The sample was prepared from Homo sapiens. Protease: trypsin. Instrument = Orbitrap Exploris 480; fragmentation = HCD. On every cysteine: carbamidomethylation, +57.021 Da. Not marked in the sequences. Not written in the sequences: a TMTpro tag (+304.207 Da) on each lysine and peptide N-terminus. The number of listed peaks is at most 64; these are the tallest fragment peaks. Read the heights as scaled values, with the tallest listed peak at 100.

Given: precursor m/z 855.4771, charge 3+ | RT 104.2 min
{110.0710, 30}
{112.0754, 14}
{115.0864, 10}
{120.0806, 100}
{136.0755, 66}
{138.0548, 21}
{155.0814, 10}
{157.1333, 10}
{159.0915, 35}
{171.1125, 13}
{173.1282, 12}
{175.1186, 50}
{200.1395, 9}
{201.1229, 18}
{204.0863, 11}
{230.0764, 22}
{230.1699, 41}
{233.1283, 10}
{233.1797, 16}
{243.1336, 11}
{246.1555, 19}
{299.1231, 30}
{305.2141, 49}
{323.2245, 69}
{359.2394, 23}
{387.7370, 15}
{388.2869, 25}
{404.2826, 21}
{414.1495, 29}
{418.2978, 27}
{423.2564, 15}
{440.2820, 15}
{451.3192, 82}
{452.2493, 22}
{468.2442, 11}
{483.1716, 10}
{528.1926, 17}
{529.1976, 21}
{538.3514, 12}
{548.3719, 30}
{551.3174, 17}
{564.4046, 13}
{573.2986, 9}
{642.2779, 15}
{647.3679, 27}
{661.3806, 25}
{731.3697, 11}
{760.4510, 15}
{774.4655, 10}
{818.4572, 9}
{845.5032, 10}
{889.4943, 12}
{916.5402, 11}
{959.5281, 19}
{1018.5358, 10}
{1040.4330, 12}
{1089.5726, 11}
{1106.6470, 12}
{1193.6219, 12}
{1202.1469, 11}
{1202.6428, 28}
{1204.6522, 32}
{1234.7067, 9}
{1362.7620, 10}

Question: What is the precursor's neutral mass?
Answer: Using (m/z − 1.00728) × 3, the mass is 2563.409 Da.

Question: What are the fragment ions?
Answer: 175.1186 is y1 | 305.2141 is whole tag | 418.2978 is b1 | 647.3679 is b3 | 359.2394 is y3 | 246.1555 is y2 | 959.5281 is y14^2 | 760.4510 is b4 | 1106.6470 is y7 | 889.4943 is b5 | 1089.5726 is b7 | 1362.7620 is y9 | 1018.5358 is b6 | 1234.7067 is y8

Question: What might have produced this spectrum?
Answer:
- LNDLEEALQQAKEDLAR, 0.99

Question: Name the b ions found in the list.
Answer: b1, b3, b4, b5, b6 and b7.

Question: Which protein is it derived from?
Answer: Keratin, type II cytoskeletal 2 epidermal (KRT2, P35908), residues 442 to 458.

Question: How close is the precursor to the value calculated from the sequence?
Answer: -0.3 ppm, based on a calculated m/z of 855.4774.

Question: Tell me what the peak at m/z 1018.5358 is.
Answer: For m/z 1018.5358, the assignment is b6: the first 6 residues (LNDLEE), charge 1+.